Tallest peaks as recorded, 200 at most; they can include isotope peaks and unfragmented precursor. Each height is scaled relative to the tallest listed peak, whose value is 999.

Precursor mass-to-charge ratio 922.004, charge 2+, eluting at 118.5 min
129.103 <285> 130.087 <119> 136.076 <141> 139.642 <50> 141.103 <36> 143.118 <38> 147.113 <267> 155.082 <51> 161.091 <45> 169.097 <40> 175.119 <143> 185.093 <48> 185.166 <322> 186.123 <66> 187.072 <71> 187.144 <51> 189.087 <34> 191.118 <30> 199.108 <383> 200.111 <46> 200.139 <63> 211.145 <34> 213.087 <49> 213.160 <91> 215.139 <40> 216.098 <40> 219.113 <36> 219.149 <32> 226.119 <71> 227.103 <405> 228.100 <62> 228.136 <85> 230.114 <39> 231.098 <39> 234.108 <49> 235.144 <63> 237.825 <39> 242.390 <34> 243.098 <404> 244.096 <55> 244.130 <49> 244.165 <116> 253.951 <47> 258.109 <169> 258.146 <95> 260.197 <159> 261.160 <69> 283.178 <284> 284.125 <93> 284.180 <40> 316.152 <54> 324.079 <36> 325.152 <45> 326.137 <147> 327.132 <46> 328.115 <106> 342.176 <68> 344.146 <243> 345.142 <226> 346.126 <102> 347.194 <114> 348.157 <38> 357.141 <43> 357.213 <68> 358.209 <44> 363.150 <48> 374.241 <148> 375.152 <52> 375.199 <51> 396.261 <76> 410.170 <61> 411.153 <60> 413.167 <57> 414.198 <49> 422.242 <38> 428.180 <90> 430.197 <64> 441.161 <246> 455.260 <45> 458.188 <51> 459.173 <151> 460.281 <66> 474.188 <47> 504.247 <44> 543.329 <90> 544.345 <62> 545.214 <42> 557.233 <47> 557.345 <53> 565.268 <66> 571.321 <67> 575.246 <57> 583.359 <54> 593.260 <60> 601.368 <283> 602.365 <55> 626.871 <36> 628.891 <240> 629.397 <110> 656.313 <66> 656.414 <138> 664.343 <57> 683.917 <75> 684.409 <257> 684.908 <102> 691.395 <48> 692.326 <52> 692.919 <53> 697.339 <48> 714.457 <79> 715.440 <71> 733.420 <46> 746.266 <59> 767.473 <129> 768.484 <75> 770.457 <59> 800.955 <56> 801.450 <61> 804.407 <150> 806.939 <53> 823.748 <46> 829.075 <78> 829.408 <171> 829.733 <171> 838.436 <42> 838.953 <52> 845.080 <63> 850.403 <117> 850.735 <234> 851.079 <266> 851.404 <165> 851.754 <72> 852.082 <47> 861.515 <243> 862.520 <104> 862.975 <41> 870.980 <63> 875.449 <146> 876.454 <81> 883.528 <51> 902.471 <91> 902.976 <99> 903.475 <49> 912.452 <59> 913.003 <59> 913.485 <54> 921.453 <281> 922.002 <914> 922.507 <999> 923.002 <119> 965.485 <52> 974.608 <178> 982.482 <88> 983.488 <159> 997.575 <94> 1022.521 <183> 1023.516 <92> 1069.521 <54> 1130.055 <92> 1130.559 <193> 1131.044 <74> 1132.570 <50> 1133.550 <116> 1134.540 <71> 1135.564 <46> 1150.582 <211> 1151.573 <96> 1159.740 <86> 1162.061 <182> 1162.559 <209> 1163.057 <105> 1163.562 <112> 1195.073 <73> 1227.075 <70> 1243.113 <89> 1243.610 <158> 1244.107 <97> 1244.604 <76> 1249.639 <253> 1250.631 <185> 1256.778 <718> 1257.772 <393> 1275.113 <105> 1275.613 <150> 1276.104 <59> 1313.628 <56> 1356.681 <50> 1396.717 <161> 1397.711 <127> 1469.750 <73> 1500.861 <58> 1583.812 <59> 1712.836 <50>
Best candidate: (ac)-AETDQPGKIFIGGLNIK [99%]
Modifications: acetylation on the N-terminus | Molecular formula: C83H135N21O26 | Theoretical neutral mass: 1841.9887 Da | Explained intensity: 41% | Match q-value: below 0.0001 | Observed mass: 1841.993 Da | Order not shown by the fragments: A1-E2, P6-K8
Fragment assignments: y(1)-H2O = 129.103 | y(1)-NH3 = 130.087 | y(1) = 147.113 | internal IGG = 228.136 | b(2) = 243.098 | y(2) = 260.197 | internal PGK = 283.178 | internal PGK M+1 = 284.180 | a(3) = 316.152 | b(3)-H2O = 326.137 | internal TDQ-H2O = 327.132 | internal ETD-H2O = 328.115 | internal GGLN = 342.176 | b(3) = 344.146 | internal TDQ = 345.142 | internal ETD = 346.126 | y(3)-NH3 = 357.213 | y(3) = 374.241 | internal PGKI = 396.261 | b(4)-H2O = 441.161 | b(4) = 459.173 | internal PGKIF = 543.329 | y(5) = 544.345 | y(6) = 601.368 | y(12)++ = 628.891 | y(12)++ M+1 = 629.397 | internal PGKIFI = 656.414 | y(13)-NH3++ = 684.409 | y(13)-NH3++ M+1 = 684.908 | y(13)++ = 692.919 | y(7) = 714.457 | y(15)++ = 800.955 | y(15)++ M+1 = 801.450 | y(8) = 861.515 | y(8) M+1 = 862.520 | precursor-H2O++ = 913.003 | precursor-NH3++ = 913.485 | precursor++ = 922.002 | precursor++ M+1 = 922.507 | precursor++ M+2 = 923.002 | y(9) = 974.608 | b(9) = 982.482 | y(12) = 1256.778 | y(12) M+1 = 1257.772 | b(13) = 1356.681 | b(14) = 1469.750 | b(15) = 1583.812

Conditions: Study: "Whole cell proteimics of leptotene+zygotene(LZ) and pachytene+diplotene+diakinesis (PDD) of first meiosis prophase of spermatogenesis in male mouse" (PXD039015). Sample from Mus musculus. Digestion was done with trypsin. Data were collected with HCD fragmentation on Q Exactive Plus.